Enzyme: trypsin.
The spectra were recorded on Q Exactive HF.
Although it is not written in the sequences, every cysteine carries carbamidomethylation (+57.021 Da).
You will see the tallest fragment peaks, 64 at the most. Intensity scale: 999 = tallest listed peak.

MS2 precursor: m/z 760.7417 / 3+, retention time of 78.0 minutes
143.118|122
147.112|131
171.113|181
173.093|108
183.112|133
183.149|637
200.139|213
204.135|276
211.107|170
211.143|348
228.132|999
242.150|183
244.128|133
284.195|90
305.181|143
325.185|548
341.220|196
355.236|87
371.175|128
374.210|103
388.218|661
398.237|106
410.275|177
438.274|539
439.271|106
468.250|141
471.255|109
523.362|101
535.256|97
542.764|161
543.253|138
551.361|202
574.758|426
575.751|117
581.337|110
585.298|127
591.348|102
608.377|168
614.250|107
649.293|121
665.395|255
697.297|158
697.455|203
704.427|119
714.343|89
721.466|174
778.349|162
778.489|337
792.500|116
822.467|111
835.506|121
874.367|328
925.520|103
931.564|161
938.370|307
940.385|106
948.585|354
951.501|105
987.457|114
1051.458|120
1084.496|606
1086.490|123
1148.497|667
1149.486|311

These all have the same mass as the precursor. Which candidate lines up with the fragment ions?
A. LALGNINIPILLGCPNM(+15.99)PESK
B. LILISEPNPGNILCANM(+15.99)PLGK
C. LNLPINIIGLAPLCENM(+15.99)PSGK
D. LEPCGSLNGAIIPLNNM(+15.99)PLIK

Answer: C
Matched b and y ions per candidate: 4 for A, 2 for B, 17 for C and 1 for D.

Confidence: firm
Annotated peaks: int IG-CO at 143.118 | y(1) at 147.112 | int IG at 171.113 | int LP-CO at 183.149 | a(2) at 200.139 | y(2) at 204.135 | b(2)-NH3 at 211.107 | int LP at 211.143 | b(2) at 228.132 | int GLA at 242.150 | int IIG at 284.195 | int NLP at 325.185 | b(3) at 341.220 | int IGLA at 355.236 | int PLC at 371.175 | y(4) at 388.218 | int NIIG at 398.237 | a(4) at 410.275 | b(4) at 438.274 | y(5)-CH4SO at 471.255 | a(5) at 523.362 | y(5) at 535.256 | b(5) at 551.361 | y(10)++ at 574.758 | y(6)-CH4SO at 585.298 | int PINIIG at 608.377 | y(6) at 649.293 | b(6) at 665.395 | y(7)-CH4SO at 714.343 | y(7) at 778.349 | b(7) at 778.489 | y(8)-CH4SO at 874.367 | b(9)-NH3 at 931.564 | y(8) at 938.370 | b(9) at 948.585 | y(9)-CH4SO at 987.457 | y(9) at 1051.458 | y(10) at 1148.497